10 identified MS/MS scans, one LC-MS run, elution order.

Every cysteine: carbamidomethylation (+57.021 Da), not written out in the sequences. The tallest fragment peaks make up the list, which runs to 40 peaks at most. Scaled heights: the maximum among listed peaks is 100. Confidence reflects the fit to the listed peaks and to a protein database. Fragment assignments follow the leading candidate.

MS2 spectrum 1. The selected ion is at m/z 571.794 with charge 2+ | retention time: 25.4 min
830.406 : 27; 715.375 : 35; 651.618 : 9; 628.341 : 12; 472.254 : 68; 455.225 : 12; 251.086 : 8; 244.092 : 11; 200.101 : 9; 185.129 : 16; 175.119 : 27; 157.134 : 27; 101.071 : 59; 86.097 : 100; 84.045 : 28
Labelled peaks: 175.12 (y1), 472.25 (y4), 628.34 (y6), 715.38 (y7), 830.41 (y8), 185.13 (b2), 455.23 (y4-17), 157.13 (a2), 200.10 (int AQ), 244.09 (int QD), 84.05 (E-18 immonium), 86.10 (L/I immonium), 101.07 (Q immonium)
ID: LAQDSGVPAER
Reliability: very high
Not ruled out: -
Molecular formula: C47H79N15O18 | Explained intensity: 96%

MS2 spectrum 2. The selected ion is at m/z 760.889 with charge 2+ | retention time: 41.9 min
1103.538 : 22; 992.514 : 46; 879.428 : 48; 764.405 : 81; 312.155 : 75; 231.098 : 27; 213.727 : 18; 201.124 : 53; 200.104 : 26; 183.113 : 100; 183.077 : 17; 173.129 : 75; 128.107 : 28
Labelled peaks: 764.41 (y6), 879.43 (y7), 992.51 (y8), 201.12 (b2), 1103.54 (y9-17), 183.11 (b2-18), 312.16 (b3-18), 173.13 (a2), 200.10 (int AQ), 231.10 (int TE)
ID: VTEAQLDGFRQEK
Reliability: high
Not ruled out: -
Molecular formula: C65H105N19O23 | Explained intensity: 90%

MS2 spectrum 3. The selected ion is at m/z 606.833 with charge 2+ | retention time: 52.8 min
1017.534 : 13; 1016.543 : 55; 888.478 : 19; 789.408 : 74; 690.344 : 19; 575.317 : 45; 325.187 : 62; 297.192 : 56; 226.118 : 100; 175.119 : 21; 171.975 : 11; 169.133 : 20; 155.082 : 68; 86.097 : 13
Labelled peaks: 175.12 (y1), 575.32 (y5), 690.34 (y6), 789.41 (y7), 888.48 (y8), 1016.54 (y10), 325.19 (b4), 169.13 (a2), 297.19 (a4), 155.08 (int PG), 226.12 (int PGA), 86.10 (L/I immonium)
ID: VPGAVVDETGLR
Reliability: very high
Not ruled out: -
Molecular formula: C52H89N15O18 | Explained intensity: 96%

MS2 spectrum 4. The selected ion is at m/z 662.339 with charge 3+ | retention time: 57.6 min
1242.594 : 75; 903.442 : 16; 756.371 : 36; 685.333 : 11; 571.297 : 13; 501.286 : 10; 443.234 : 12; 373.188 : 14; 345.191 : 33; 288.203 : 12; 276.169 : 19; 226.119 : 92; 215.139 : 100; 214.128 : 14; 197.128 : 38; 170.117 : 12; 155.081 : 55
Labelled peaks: 443.23 (y4), 571.30 (y5), 685.33 (y6), 756.37 (y7), 903.44 (y8), 1242.59 (y11), 215.14 (a2), 155.08 (int PG), 226.12 (int PGA), 276.17 (int FK), 373.19 (int PGAF)
ID: EIPGAFKPNQFANQNGPR
Reliability: high
Not ruled out: -
Molecular formula: C88H133N27O26 | Explained intensity: 79%

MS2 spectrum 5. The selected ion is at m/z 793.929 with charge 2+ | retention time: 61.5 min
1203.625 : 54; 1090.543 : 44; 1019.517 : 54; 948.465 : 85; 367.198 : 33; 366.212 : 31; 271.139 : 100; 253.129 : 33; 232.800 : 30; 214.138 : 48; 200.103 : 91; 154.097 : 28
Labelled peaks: 948.47 (y9), 1019.52 (y10), 1090.54 (y11), 1203.63 (y12), 200.10 (b2), 271.14 (b3), 253.13 (b3-18), 366.21 (b4-18), 367.20 (b4-17)
ID: QAAILAAGGSITQETR
Reliability: high
Not ruled out: -
Molecular formula: C66H115N21O24 | Explained intensity: 83%

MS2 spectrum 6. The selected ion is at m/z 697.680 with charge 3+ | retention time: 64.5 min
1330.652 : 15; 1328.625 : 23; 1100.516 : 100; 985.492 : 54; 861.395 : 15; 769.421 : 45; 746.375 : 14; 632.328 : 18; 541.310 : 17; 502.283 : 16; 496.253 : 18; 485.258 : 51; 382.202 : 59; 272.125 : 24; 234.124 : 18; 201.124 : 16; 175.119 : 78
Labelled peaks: 175.12 (y1), 502.28 (y4), 382.20 (y6^2), 496.25 (y8^2), 272.13 (b3), 541.31 (b5), 769.42 (b7), 985.49 (b9), 1100.52 (b10), 1328.63 (b12), 485.26 (y4-17), 632.33 (y5-17), 746.38 (y6-17), 861.40 (y7-17)
ID: AAEIRLDTDDIDNFGNRR
Reliability: high
Not ruled out: -
Molecular formula: C86H139N29O32 | Explained intensity: 92%

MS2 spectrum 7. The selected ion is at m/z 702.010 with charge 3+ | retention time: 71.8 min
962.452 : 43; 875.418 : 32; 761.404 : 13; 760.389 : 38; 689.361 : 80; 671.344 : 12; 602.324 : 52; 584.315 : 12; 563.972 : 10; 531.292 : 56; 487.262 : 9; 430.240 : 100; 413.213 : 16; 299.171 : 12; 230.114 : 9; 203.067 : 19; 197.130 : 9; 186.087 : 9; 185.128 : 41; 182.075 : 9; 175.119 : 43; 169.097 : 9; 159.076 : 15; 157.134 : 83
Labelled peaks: 175.12 (y1), 430.24 (y4), 531.29 (y5), 602.32 (y6), 689.36 (y7), 760.39 (y8), 875.42 (y9), 962.45 (y10), 185.13 (b2), 413.21 (y4-17), 584.32 (y6-18), 671.34 (y7-18), 157.13 (a2), 159.08 (int AS), 169.10 (int PA), 186.09 (int GGA), 203.07 (int DS), 230.11 (int TQ), 299.17 (int QLG)
ID: ALDDSTQLGGALSDASATPASR
Reliability: high
Not ruled out: -
Molecular formula: C85H142N26O36 | Explained intensity: 93%

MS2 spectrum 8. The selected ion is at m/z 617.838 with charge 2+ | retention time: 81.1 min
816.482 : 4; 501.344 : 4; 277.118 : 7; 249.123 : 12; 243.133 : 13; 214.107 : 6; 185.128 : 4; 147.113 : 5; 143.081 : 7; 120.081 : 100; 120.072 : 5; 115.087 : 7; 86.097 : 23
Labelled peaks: 147.11 (y1), 501.34 (y5), 816.48 (y8), 143.08 (b2), 115.09 (a2), 185.13 (int LA), 249.12 (int FE-28), 277.12 (int FE), 86.10 (L/I immonium), 120.08 (F immonium)
ID: AAFESLDLAAVK
Reliability: high
Not ruled out: -
Molecular formula: C56H91N13O18 | Explained intensity: 88%

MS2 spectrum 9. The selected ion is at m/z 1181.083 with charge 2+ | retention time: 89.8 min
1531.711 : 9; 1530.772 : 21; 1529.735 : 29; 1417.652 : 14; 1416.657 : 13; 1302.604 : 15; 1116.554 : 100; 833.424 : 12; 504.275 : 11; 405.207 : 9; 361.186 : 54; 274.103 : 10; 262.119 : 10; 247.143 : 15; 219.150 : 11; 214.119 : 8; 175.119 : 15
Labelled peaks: 175.12 (y1), 405.21 (y3), 504.28 (y4), 833.42 (y7), 1302.60 (y12), 1416.66 (y13), 1529.74 (y14), 247.14 (b2), 361.19 (b3), 1116.55 (b11), 219.15 (a2), 214.12 (int NV), 262.12 (int FN), 274.10 (int TGD), 1417.65 (y13 13C)
ID: VFNVTGDVLNGEPGETVEVTER
Reliability: high
Not ruled out: -
Molecular formula: C101H161N27O38 | Explained intensity: 91%

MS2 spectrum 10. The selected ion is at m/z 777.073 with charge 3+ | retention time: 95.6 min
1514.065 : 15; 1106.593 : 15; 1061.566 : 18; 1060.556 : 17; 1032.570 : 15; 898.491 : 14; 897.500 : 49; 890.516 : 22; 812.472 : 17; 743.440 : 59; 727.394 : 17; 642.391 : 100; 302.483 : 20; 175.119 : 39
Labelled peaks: 175.12 (y1), 642.39 (y6), 743.44 (y7), 890.52 (y8), 1106.59 (y10), 727.39 (b7), 897.50 (b9), 1060.56 (b10), 1032.57 (a10), 1061.57 (b10 13C)
ID: TARPMIGLGYYDTFTPSVIAR
Reliability: high
Not ruled out: -
Molecular formula: C106H165N27O30S | Explained intensity: 84%

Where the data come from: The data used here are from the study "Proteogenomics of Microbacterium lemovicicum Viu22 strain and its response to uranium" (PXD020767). The sample is from Microbacterium sp. LEw-1055. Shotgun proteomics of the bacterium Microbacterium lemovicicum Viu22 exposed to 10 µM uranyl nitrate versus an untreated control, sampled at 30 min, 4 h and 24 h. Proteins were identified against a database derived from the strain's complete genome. The sample: strain: Viu22. Enzymatic digestion was performed using trypsin. Instrument: Q Exactive HF.